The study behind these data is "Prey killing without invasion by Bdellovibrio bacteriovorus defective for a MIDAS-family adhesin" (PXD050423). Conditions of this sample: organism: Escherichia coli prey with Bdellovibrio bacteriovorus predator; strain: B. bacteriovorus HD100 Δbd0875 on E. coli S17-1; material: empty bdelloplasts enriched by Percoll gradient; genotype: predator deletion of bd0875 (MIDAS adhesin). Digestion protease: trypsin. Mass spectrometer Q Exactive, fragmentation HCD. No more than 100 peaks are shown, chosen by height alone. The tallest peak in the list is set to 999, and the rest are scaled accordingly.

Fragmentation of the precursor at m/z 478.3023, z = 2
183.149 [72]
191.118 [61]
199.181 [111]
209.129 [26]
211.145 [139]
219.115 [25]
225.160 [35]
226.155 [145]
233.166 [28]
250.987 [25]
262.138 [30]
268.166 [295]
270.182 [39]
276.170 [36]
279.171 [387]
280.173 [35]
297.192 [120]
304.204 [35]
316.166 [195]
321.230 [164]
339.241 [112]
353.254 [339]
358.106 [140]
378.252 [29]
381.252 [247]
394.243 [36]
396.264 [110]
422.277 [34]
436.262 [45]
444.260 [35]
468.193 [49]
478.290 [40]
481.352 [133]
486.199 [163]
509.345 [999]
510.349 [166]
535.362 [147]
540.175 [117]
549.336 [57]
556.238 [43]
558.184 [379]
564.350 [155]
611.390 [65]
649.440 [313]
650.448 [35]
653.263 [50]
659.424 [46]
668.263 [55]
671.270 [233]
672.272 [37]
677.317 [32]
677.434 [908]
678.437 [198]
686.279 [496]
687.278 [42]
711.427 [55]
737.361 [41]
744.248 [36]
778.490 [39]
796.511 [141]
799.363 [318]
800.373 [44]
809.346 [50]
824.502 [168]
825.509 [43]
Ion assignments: 209.129 is b2-NH3, 226.155 is b2, 268.166 is PLG internal, 279.171 is y2, 280.173 is y2 isotope, 316.166 is PAF internal, 321.230 is b3-H2O, 339.241 is b3, 378.252 is b4-H2O, 381.252 is PLGI internal, 396.264 is b4, 481.352 is a5, 509.345 is b5, 510.349 is b5 isotope, 549.336 is PLGIPA internal, 649.440 is a7, 650.448 is a7 isotope, 659.424 is b7-H2O, 677.434 is b7, 678.437 is b7 isotope, 796.511 is a8, 824.502 is b8, 825.509 is b8 isotope
Possible sequences:
#1 KPLGIPAFL, probability 0.50
#2 KPIGIPAFL, probability 0.50
The sequence fits with Ile and with Leu.